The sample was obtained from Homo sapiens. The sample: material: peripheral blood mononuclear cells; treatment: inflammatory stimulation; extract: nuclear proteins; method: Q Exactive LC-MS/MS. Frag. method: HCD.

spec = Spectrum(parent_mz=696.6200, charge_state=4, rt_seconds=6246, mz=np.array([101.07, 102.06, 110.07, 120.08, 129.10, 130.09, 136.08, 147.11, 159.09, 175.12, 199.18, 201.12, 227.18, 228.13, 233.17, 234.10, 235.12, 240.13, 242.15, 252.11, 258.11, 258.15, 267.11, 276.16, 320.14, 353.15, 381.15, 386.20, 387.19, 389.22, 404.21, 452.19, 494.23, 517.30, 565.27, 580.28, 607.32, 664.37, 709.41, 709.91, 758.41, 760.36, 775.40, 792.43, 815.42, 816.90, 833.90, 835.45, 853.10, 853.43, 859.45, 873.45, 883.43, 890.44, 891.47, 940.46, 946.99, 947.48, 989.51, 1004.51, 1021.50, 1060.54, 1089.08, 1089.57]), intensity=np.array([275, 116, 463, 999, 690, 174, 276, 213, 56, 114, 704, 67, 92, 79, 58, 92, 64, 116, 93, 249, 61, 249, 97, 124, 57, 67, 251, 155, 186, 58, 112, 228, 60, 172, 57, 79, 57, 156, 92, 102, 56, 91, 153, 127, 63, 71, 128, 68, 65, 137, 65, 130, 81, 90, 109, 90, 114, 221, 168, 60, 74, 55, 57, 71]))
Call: IIGGHEAKPHSRPYMAFVQFLQEK
ID confidence: probable
Close rivals: nothing close
Chemical formula: C128H195N35O33S; Mass error: +4.7 ppm; Matched intensity: 72%; Protein match: Granzyme H (GZMH, P20718); Protein's organism: Homo sapiens; Order not fixed by the main ion series: G3-E6, A7-K8, P9-A16
Fragment annotation:
101.07: imm(Q)
102.06: imm(E)
110.07: imm(H)
120.08: imm(F)
129.10: y1-H2O
130.09: y1-NH3
136.08: imm(Y)
147.11: y1
199.18: a2
227.18: b2
228.13: internal-VQ
235.12: internal-PH
242.15: internal-LQ
252.11: internal-GGH
258.15: y2-H2O
267.11: internal-HE
276.16: y2
381.15: internal-GGHE
386.20: y3-H2O
387.19: y3-NH3
404.21: y3
517.30: y4
607.32: b6
664.37: y5
775.40: y6-NH3
792.43: y6
853.10: y22³⁺
853.43: y22³⁺ 13C
873.45: b16²⁺
946.99: b17²⁺
989.51: y16²⁺
1089.08: y18²⁺